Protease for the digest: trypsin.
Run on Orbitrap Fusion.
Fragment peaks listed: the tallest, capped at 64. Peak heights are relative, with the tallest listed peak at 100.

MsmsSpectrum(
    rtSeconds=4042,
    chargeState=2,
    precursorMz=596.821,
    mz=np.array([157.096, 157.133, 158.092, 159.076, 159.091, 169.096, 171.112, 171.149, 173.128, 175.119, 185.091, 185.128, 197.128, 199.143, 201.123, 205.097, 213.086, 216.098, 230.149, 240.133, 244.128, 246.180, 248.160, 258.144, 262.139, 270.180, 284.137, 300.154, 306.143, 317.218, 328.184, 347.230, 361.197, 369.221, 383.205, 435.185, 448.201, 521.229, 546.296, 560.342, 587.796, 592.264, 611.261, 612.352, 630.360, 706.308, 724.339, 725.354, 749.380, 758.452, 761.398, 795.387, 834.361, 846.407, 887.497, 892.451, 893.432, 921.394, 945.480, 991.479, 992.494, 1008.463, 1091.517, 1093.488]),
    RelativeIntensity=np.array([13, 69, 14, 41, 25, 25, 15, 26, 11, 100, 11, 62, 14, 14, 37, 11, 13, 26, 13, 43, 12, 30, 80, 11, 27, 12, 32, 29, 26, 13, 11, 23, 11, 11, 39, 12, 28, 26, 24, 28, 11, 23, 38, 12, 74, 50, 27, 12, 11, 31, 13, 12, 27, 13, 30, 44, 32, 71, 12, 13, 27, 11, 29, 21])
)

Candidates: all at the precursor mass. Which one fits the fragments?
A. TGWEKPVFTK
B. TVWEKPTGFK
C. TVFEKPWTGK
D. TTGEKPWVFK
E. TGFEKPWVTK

Answer: E
Matched ions (b and y): 4 for A, 2 for B, 2 for C, 1 for D and 11 for E.

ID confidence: very strong
Fragment matches: 159.076 is b2; 159.091 is immonium W; 230.149 is y2-18; 248.160 is y2; 306.143 is b3; 347.230 is y3; 383.205 is internal-PWV; 435.185 is b4; 546.296 is y9^2; 612.352 is y5-18; 630.360 is y5; 758.452 is y6; 846.407 is b7; 887.497 is y7; 945.480 is b8
Further peaks fit a co-eluting peptide: LADPALYADDK/2 at m/z 596.29, with 185.128 is b2; 262.139 is y2; 300.154 is b3; 448.201 is y4; 611.261 is y5; 795.387 is y7